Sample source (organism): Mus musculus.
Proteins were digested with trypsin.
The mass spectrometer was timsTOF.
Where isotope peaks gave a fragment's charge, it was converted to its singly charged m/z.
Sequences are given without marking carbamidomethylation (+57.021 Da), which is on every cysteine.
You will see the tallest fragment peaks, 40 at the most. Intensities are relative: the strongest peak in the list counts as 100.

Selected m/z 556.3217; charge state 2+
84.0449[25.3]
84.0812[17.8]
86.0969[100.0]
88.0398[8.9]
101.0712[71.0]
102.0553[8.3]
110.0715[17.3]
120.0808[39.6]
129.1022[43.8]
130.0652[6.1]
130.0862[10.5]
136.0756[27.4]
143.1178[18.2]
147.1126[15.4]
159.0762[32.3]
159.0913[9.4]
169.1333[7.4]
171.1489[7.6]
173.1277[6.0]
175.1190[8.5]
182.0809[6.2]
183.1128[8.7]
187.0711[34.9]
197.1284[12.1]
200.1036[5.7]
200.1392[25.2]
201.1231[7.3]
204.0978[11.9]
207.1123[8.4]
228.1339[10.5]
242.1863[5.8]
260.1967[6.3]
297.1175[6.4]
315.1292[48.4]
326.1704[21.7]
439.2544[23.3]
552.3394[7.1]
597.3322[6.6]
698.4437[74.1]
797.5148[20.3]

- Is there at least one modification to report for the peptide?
  No, there is none to report.

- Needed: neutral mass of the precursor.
  1110.629 Da, the result of (m/z minus 1.00728) times 2.

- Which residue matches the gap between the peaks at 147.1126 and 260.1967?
  Gap 113.0841: leucine or isoleucine (L/I), residue mass 113.0841.

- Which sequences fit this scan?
  DAQVPVELLK [0.99]

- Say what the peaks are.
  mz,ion
84.04,immonium E-H2O
84.08,immonium K-NH3
86.10,immonium L/I
88.04,a1
101.07,immonium Q
102.06,immonium E
129.10,y1-H2O
130.09,y1-NH3
147.11,y1
159.08,a2
169.13,internal VP-CO
187.07,b2
197.13,internal VP
200.10,internal AQ
200.14,internal QV-CO
228.13,internal QV
242.19,y2-H2O
260.20,y2
297.12,b3-H2O
315.13,b3
326.17,internal PVE
439.25,internal PVEL
552.34,internal PVELL
698.44,y6
797.51,y7

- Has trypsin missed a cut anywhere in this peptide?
  No, none.

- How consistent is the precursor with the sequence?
  Theoretical m/z 556.3215; mass error +0.3 ppm.

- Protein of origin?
  IRG-type G domain-containing protein (Gm4841, Q3U0X9), residues 334 to 343.

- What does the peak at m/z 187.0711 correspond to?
  m/z 187.0711 corresponds to b2, i.e. the first 2 residues (DA), charge 1+.